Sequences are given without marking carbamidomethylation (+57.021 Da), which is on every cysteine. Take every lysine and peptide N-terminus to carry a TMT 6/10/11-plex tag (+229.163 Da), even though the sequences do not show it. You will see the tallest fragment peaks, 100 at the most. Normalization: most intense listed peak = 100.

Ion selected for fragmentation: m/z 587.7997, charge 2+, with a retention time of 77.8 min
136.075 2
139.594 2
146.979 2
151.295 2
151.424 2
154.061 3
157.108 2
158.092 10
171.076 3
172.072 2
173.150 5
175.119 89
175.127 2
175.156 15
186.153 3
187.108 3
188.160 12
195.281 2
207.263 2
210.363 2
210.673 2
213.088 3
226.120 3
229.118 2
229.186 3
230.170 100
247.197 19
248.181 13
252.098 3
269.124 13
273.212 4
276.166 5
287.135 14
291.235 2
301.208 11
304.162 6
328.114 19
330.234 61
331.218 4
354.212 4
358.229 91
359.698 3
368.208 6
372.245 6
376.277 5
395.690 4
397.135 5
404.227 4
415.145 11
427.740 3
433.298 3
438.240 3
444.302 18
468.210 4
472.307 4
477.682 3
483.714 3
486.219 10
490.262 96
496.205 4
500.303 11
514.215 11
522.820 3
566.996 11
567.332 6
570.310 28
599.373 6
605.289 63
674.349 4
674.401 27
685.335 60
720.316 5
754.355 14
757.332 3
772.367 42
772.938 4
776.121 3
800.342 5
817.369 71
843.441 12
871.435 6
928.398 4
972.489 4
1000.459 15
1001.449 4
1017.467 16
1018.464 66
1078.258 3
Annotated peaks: y(1) +R 175.12; y(2) +E 304.16; y(4) +SV 490.26; y(5) +D 605.29; y(6) +D 720.32; y(7) +P 817.37; b(1) +Q 358.23; b(3) +PD 570.31; b(4) +D 685.34; b(5) +S 772.37; b(6) +V 871.44; y(1)-18 157.11; y(1)-17 158.09; y(2)-17 287.14; y(7)-17 800.34; b(5)-18 754.36; a(1) 330.23; a(6) 843.44; internal-SV 187.11; internal-PD 213.09; internal-VE 229.12; internal-PDD 328.11; internal-PDDS 415.15; internal-PDDSV 514.22; tag ion 230.17
Candidate: QPDDSVER
Probability: 99%
Formula: C45[13C]4H80N13[15N]O19 | Matched intensity: 66% | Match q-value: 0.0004 | Protein match: Tyrosine--tRNA ligase, mitochondrial (YARS2, Q9Y2Z4) | Position in protein: 309-316 | Precursor neutral mass: 1173.585 Da | Order not fixed by the main ion series: none

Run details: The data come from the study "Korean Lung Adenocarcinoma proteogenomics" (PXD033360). The sample under study is from Homo sapiens. The sample: material: lung tissue; clinical group: never-smoker lung adenocarcinoma without EGFR or ALK alteration; extract: tryptic peptides, high-pH reversed-phase fraction, global proteome; fraction: 20. Proteolysis: trypsin. The fragmentation method was HCD, and the measurements were made on Q Exactive.